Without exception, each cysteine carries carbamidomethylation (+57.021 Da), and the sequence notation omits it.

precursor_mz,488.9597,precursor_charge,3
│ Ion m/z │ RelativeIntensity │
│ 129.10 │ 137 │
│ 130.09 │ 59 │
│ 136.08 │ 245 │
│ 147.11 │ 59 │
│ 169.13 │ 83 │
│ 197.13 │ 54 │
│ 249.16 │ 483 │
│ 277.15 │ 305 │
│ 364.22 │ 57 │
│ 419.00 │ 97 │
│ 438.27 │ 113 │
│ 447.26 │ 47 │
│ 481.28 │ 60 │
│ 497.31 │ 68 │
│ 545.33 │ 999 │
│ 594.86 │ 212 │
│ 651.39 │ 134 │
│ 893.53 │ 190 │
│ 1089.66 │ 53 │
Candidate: LYVPVK[GG]GRPPPK
Confidence in the match: confident
Modified residues: a diglycine remnant of ubiquitin on K6
Chemical formula: C69H113N19O16
Intensity explained: 92%
Protein: Titin (Ttn, A2ASS6)
Precursor neutral mass: 1463.857 Da
Fragment assignments:
545.33  y9++
249.16  a2
277.15  b2
136.08  imm Y
594.86  y10++
893.53  y7
129.10  y1-H2O
651.39  y6
438.27  y4
169.13  internal VP-CO
147.11  y1
130.09  y1-NH3
197.13  internal VP
1089.66  y9
447.26  y7++

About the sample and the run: Sample organism: Mus musculus. Digest: trypsin. The fragmentation method was HCD, and the measurements were made on Orbitrap Fusion Lumos.